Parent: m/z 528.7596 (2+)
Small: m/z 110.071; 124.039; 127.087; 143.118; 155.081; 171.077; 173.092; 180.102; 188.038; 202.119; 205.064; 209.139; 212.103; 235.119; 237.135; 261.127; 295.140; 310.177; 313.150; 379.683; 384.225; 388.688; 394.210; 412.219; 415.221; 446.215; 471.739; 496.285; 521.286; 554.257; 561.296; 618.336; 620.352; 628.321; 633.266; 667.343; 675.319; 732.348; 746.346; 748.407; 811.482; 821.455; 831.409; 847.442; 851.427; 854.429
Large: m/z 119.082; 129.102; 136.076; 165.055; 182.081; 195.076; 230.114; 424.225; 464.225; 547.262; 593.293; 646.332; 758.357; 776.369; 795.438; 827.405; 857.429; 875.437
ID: TQPHPNTVY (0.99)
Modifications: none; Chemical formula: C47H69N13O15; Order not fixed by the main ion series: T1-Q2, P3-H4, P5-N6
Marked peaks: 182.081 is y1, 593.293 is y5, 827.405 is y7, 230.114 is b2, 464.225 is b4, 675.319 is b6, 776.369 is b7, 388.688 is b7 2+, 875.437 is b8, 212.103 is b2-H2O, 446.215 is b4-H2O, 758.357 is b7-H2O, 379.683 is b7-H2O 2+, 857.429 is b8-H2O, 202.119 is a2, 847.442 is a8, 235.119 is PH internal, 295.140 is PNT-H2O internal, 313.150 is PNT internal, 412.219 is PNTV internal, 547.262 is PHPNT internal, 646.332 is PHPNTV internal, 110.071 is immonium H, 136.076 is immonium Y

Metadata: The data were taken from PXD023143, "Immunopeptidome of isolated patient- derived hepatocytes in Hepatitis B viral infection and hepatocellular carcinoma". Species of origin: Homo sapiens. The sample: extract: HLA-I bound peptides (immunoprecipitation). These are peptides measured without any protease digest. The peptide ions were fragmented by HCD; the mass spectrometer was Orbitrap Fusion Lumos.